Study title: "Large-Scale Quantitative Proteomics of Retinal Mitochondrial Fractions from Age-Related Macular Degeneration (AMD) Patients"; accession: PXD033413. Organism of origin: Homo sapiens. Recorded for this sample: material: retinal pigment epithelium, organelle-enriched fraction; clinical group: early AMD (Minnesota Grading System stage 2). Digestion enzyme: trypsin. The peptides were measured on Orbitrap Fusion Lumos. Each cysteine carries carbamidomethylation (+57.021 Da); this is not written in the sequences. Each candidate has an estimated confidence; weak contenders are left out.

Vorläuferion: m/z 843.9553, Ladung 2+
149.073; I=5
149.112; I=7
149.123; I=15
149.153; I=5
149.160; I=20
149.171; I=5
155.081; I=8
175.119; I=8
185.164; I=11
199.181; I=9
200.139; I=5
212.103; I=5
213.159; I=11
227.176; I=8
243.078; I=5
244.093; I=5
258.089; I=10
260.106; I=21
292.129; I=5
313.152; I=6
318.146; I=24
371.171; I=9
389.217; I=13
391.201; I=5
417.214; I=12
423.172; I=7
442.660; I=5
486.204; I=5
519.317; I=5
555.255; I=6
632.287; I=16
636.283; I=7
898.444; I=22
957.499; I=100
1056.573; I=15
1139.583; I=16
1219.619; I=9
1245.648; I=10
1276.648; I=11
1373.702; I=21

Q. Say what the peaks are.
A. 175.119 = y1 +R, 957.499 = y8, 1056.573 = y9 +V, 1219.619 = y10 +Y, 1276.648 = y11 +G, 1373.702 = y12 +P, 213.159 = b2 +LV, 185.164 = a2, 318.146 = PGY internal, 417.214 = PGYV internal

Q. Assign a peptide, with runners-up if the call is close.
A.
1) LVTPGYVPTEQDVLR | secure

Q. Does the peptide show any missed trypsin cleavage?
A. Missed sites: 0.

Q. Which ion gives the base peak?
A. The annotation at m/z 957.499 is y8, which stands for the last 8 residues (PTEQDVLR), charge 1+.

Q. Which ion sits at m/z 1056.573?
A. mz=1056.573; ion=y9; description=the last 9 residues (VPTEQDVLR), charge 1+

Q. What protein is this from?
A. Guanine nucleotide-binding protein G(t) subunit alpha-1 (GNAT1, P11488), residues 158 to 172.